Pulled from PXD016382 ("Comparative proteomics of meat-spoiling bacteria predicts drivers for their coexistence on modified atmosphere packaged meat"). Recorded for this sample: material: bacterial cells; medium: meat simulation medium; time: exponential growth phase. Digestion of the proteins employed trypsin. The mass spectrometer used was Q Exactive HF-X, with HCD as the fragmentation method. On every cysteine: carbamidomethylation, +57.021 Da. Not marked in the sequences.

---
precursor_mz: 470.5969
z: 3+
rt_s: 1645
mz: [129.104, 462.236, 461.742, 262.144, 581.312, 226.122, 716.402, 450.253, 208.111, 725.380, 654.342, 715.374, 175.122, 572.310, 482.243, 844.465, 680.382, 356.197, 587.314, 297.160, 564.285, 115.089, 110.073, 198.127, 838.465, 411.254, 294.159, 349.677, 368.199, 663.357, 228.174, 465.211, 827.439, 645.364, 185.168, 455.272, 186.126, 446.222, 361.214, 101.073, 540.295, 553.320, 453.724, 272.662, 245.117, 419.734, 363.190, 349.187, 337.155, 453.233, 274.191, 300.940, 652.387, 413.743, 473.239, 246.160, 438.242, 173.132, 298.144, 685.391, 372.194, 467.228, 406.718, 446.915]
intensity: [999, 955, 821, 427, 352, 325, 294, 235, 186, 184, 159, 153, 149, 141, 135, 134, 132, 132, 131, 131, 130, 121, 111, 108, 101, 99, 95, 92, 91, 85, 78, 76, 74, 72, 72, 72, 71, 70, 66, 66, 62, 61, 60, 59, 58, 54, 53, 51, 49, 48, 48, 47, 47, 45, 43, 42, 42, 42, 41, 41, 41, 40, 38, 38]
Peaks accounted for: y1 = 175.122 | y2 = 274.191 | y3 = 411.254 | y4 = 540.295 | y5 = 654.342 | y6 = 725.380 | y6(2+) = 363.190 | y7 = 838.465 | y7(2+) = 419.734 | y12(3+) = 446.915 | b4 = 372.194 | b5 = 473.239 | b6 = 572.310 | b7 = 685.391 | a2 = 101.073 | H immonium = 110.073
Match: AGKDTVLANEHVR (90%)
Mods: none
Precursor error: +18.8 ppm
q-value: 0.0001
Protein match: Peptide ABC transporter substrate-binding protein (oppA, A0A1D2KMJ9)
Location: 307-319